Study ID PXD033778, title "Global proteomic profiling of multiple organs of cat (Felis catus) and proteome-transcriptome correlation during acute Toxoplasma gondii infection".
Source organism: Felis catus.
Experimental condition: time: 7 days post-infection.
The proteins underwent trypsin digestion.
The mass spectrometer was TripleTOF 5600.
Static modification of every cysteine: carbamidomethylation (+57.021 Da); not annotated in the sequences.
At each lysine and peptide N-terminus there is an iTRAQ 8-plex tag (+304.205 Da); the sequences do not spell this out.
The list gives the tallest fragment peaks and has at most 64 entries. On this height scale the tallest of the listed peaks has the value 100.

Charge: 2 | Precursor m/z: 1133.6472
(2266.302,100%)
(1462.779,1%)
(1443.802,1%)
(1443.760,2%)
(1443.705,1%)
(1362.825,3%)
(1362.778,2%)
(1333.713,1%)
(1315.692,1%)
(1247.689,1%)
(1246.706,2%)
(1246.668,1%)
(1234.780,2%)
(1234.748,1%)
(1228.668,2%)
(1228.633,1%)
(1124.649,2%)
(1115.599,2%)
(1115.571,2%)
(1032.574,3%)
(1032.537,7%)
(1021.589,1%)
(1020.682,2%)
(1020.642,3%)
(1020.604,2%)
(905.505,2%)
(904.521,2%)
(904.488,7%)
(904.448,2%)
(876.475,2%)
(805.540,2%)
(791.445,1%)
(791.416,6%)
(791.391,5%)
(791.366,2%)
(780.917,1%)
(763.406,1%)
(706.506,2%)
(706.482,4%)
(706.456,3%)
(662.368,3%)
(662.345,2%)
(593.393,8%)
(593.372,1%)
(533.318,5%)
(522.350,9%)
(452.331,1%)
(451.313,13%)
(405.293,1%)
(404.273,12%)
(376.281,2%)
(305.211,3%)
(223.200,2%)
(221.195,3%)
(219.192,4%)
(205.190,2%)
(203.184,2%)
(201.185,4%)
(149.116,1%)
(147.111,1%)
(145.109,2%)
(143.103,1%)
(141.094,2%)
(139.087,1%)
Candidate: VEEEIQTLSQVLAAK (0.90)
PTMs: only the fixed ones
Elemental formula: C86[13C]14H172N24[15N]2O32
Calculated mass: 2265.3041 Da
Precursor mass error: -10.7 ppm
Backbone bonds with an ion: 12 of 14
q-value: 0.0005
From protein: Tumor protein D52 (TPD52, A0ABI7W8N9)
Protein positions: 178-192
Protein's organism: Felis catus
Order not shown by the fragments: V1-E2, T7-L8
Annotation:
(2266.302,100%) [precursor]
(1462.779,1%) [none]
(1443.802,1%) [none]
(1443.760,2%) [b10-H2O]
(1443.705,1%) [none]
(1362.825,3%) [y10]
(1362.778,2%) [none]
(1333.713,1%) [b9]
(1315.692,1%) [b9-H2O]
(1247.689,1%) [none]
(1246.706,2%) [none]
(1246.668,1%) [b8]
(1234.780,2%) [y9]
(1234.748,1%) [none]
(1228.668,2%) [b8-H2O]
(1228.633,1%) [none]
(1124.649,2%) [precursor-H2O 2+]
(1115.599,2%) [b7-H2O]
(1115.571,2%) [none]
(1032.574,3%) [none]
(1032.537,7%) [b6]
(1021.589,1%) [none]
(1020.682,2%) [none]
(1020.642,3%) [y7]
(1020.604,2%) [none]
(905.505,2%) [none]
(904.521,2%) [none]
(904.488,7%) [b5]
(904.448,2%) [none]
(876.475,2%) [none]
(805.540,2%) [y5]
(791.445,1%) [none]
(791.416,6%) [b4]
(791.391,5%) [none]
(791.366,2%) [none]
(780.917,1%) [none]
(763.406,1%) [none]
(706.506,2%) [none]
(706.482,4%) [y4]
(706.456,3%) [none]
(662.368,3%) [b3]
(662.345,2%) [none]
(593.393,8%) [y3]
(593.372,1%) [none]
(533.318,5%) [b2]
(522.350,9%) [y2]
(452.331,1%) [none]
(451.313,13%) [y1]
(405.293,1%) [none]
(404.273,12%) [none]
(376.281,2%) [a1]
(305.211,3%) [tag ion]
(223.200,2%) [none]
(221.195,3%) [none]
(219.192,4%) [none]
(205.190,2%) [none]
(203.184,2%) [none]
(201.185,4%) [none]
(149.116,1%) [none]
(147.111,1%) [none]
(145.109,2%) [none]
(143.103,1%) [none]
(141.094,2%) [none]
(139.087,1%) [none]